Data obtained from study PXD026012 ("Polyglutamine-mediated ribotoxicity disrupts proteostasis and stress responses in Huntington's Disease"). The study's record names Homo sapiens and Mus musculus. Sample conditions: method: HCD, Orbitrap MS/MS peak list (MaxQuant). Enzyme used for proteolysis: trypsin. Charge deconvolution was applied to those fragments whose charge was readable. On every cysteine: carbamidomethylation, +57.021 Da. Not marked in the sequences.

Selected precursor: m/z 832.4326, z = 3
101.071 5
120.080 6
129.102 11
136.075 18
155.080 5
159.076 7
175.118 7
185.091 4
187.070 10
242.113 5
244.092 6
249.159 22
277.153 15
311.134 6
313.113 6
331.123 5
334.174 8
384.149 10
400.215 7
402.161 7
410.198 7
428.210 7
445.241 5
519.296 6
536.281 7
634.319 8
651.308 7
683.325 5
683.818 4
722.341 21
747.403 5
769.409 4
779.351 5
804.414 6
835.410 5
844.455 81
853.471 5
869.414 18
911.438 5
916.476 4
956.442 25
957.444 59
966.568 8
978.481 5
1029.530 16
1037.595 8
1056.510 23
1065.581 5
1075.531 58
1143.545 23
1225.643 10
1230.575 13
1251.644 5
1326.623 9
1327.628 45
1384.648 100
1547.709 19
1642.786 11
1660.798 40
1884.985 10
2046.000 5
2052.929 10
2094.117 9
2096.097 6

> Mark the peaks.
imm. Q = 101.071; y1-H2O = 129.102; a2 = 159.076; b2 = 187.070; b3 = 244.092; b4-H2O = 313.113; b4 = 331.123; b5-H2O = 384.149; b5 = 402.161; int. LAQD = 428.210; y4 = 519.296; y5 = 634.319; y6 = 747.403; y7 = 844.455; b9 = 853.471; y9 = 1029.530; b11 = 1037.595; y19 = 2094.117

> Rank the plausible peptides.
#1 DAGSAPLKILAQDGEGQPIDIQMK | 0.99

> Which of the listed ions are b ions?
b2, b3, b4, b5, b9 and b11.

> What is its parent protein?
Filamin-B (Flnb, Q80X90, Mus musculus), residues 674 to 697.

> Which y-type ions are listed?
y4, y5, y6, y7, y9 and y19.